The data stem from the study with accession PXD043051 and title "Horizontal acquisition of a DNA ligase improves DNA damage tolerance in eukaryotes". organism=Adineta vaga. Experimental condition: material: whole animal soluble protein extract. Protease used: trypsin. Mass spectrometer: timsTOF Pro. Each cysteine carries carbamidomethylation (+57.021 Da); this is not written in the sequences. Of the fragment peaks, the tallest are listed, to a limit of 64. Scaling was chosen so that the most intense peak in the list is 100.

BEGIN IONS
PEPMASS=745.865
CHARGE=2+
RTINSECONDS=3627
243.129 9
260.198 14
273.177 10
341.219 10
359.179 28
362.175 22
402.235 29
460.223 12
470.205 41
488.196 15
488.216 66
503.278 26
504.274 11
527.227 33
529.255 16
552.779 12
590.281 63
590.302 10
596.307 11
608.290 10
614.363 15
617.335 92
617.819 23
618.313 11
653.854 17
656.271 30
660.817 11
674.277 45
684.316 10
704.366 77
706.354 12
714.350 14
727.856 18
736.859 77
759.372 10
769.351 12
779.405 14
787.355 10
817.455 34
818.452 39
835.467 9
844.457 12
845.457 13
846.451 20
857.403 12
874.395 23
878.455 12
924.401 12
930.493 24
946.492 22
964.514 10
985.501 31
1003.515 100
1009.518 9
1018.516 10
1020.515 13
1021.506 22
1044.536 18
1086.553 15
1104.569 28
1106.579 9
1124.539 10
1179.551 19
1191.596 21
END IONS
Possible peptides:
#1 (pyro)-EGAFTGEISPEMLK (prob. 0.70)
Peaks accounted for: 260.20 y2, 617.34 y5, 704.37 y6, 817.46 y7, 946.49 y8, 1003.52 y9, 1104.57 y10, 552.78 y10^2+, 488.22 b5, 674.28 b7, 787.36 b8, 874.40 b9, 985.50 y9-18, 1086.55 y10-18, 470.21 b5-18, 527.23 b6-18, 656.27 b7-18, 769.35 b8-18, 460.22 a5, 759.37 a8, 736.86 precursor-18^2+